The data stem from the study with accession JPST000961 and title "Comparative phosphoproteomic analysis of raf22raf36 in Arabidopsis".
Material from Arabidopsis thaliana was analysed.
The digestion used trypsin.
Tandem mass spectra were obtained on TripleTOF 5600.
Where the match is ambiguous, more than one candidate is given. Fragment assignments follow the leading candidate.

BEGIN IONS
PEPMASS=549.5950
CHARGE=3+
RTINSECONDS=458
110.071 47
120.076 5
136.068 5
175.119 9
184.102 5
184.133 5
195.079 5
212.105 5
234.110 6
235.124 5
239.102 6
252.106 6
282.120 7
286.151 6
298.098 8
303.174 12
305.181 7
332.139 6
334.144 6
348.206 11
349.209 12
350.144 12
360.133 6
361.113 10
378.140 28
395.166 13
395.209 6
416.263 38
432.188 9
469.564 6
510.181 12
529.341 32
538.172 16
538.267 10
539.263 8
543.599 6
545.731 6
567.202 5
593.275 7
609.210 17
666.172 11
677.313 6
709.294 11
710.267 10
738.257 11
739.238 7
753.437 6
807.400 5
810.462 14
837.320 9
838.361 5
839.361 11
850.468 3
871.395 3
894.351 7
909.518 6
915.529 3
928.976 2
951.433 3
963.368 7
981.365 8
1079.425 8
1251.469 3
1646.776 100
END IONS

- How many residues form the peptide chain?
  Number of residues: 14.

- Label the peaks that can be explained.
  m/z 175.119: y1 +R
m/z 303.174: y2 +Q
m/z 416.263: y3 +I
m/z 529.341: y4 +L
m/z 753.437: y6 +SH
m/z 810.462: y7 +G
m/z 909.518: y8 +V
m/z 469.564: y12^3
m/z 378.140: b3 +[-17.0265]-QEH
m/z 538.172: b4 +C[+57.0215]
m/z 609.210: b5 +A
m/z 738.257: b6 +E
m/z 837.320: b7 +V
m/z 894.351: b8 +G
m/z 981.365: b9 +S
m/z 286.151: y2-NH3
m/z 360.133: b3-H2O
m/z 361.113: b3-NH3
m/z 963.368: b9-H2O
m/z 350.144: a3
m/z 510.181: a4
m/z 543.599: p-H2O^3
m/z 1646.776: p
m/z 282.120: int GSH
m/z 298.098: int HC[+57.0215]
m/z 395.209: int GSHL
m/z 110.071: imm H

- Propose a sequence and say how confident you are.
  [-17.0265]-QEHC[+57.0215]AEVGSHLIQR
Match confidence: near certain